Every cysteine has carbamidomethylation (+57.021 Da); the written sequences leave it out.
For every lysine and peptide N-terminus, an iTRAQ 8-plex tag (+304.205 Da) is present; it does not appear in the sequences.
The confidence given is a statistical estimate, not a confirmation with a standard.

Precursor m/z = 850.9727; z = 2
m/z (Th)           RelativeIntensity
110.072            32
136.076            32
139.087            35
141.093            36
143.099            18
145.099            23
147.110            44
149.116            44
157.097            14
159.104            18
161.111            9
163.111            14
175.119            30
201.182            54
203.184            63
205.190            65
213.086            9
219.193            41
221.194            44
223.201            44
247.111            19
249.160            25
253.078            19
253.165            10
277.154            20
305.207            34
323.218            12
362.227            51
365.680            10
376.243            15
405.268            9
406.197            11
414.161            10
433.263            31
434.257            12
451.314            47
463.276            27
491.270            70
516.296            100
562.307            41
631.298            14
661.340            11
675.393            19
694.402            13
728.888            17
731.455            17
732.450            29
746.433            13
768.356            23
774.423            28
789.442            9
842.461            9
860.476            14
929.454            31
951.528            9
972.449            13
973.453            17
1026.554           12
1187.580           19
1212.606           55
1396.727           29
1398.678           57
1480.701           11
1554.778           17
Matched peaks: b1 362.227, a2 405.268, b2 433.263, y1 451.314, b3 562.307, y11-H2O++ 661.340, b4 675.393, y4 694.402, b6 789.442, prec-NH3++ 842.461, b7 860.476, y7-H2O 951.528, y8 1026.554
Match: GAEIGGAFGGEK
Confidence in the match: high
Modified residues: only the fixed ones
Molecular formula: C61[13C]14H121N19[15N]2O23
Calculated monoisotopic mass: 1699.9355 Da
Precursor mass error: -2.7 ppm
Explained intensity: 16%
Bonds covered: 8 of 11
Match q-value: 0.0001
Species: Penaeus vannamei
Precursor neutral mass: 1699.931 Da
Peptide ends: one end was not made by the enzyme
Order taken from the database: G9-E11

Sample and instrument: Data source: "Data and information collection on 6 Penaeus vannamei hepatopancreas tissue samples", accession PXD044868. Sample species: Penaeus vannamei. Conditions of this sample: material: hepatopancreas; treatment: white spot syndrome virus infection; time: 12 h post infection. The digestion used trypsin. Acquired on Q Exactive HF.